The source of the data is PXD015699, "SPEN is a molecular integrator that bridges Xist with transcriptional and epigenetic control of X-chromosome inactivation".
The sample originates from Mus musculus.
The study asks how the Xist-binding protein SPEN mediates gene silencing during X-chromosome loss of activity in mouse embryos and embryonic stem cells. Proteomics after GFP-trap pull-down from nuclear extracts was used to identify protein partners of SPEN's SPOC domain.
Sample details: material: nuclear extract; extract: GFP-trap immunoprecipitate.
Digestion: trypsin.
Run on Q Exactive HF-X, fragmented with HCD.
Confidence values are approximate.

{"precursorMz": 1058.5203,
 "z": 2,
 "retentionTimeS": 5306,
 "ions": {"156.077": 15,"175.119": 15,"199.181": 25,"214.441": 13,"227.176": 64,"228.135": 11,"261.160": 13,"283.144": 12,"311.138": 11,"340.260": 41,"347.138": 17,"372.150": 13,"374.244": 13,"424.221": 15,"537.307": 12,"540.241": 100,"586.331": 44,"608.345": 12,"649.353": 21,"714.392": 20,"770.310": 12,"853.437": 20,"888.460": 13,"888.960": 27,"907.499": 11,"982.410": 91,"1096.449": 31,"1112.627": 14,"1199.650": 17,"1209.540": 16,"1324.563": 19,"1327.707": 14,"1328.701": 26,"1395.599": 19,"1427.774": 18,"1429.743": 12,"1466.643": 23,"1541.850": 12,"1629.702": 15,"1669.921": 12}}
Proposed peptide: LLLFYAADLNPDTEPASEH
Confidence: 0.99
Mods: none | Theoretical neutral mass: 2115.0161 Da | Intensity explained: 64% | From protein: SUMO-interacting motif-containing protein 1 (Simc1, E9Q6E9) | Organism: Mus musculus | Residues the ladder does not order: P11-E14, P15-A16, S17-E18
Ion assignments: 540.241 -> y(5), 982.410 -> y(9), 227.176 -> b(2), 340.260 -> b(3), 1096.449 -> y(10), 199.181 -> a(2), 1466.643 -> y(14), 1324.563 -> y(12), 1395.599 -> y(13), 1209.540 -> y(11), 424.221 -> internal LFY, 156.077 -> y(1), 1629.702 -> y(15), 261.160 -> internal LF, 374.244 -> internal LLF, 372.150 -> y(3), 1429.743 -> b(13)-H2O, 283.144 -> internal FY-CO, 537.307 -> internal LLFY, 311.138 -> internal FY, 228.135 -> internal LN, 907.499 -> b(8)